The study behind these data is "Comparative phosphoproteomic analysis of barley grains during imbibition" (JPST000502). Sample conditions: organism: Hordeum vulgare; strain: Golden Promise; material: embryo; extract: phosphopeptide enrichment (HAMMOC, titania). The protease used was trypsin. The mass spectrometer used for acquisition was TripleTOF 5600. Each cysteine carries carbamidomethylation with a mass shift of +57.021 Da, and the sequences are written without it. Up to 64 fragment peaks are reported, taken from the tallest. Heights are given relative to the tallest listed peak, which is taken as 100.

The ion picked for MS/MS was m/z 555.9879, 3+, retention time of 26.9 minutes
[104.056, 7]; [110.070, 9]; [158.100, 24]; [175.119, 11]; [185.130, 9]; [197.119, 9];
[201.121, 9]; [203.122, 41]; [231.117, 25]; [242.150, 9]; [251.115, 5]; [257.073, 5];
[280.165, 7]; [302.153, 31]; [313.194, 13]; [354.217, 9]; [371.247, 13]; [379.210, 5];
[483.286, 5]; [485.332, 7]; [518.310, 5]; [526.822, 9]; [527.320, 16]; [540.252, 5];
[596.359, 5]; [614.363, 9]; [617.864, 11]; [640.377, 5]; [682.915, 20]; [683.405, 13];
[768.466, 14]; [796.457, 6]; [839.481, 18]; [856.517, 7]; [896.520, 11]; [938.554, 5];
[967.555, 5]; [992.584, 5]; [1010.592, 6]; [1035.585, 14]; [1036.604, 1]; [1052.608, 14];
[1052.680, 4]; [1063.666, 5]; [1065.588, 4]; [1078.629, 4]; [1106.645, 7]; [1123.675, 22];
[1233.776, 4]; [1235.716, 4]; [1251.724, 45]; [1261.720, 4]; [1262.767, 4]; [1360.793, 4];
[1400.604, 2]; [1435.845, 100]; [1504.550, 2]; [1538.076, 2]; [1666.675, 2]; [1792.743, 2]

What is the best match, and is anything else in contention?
{"MVALQAPVTVERPVR": "almost certain, 99%"}

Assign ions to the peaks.
104.056 [immonium M], 175.119 [y1], 185.130 [int. AL], 203.122 [a2], 231.117 [b2], 242.150 [int. LQ], 302.153 [b3], 354.217 [y3-NH3], 371.247 [y3], 518.310 [y9-NH3(2+)], 526.822 [y9(2+)], 617.864 [y11-NH3(2+)], 682.915 [y12(2+)], 839.481 [y7-NH3], 856.517 [y7], 938.554 [y8-NH3], 992.584 [b10-H2O], 1010.592 [b10], 1035.585 [y9-NH3], 1052.608 [y9], 1106.645 [y10-NH3], 1123.675 [y10], 1251.724 [y11], 1435.845 [y13]

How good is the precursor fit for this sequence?
Calc. m/z 555.9871, error +1.4 ppm.

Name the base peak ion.
The m/z 1435.845 peak is y13, meaning the last 13 residues (ALQAPVTVERPVR), charge 1+.

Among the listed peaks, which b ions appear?
b2, b3 and b10.

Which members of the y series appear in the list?
y1, y3, y7, y9, y10, y11, y12 and y13.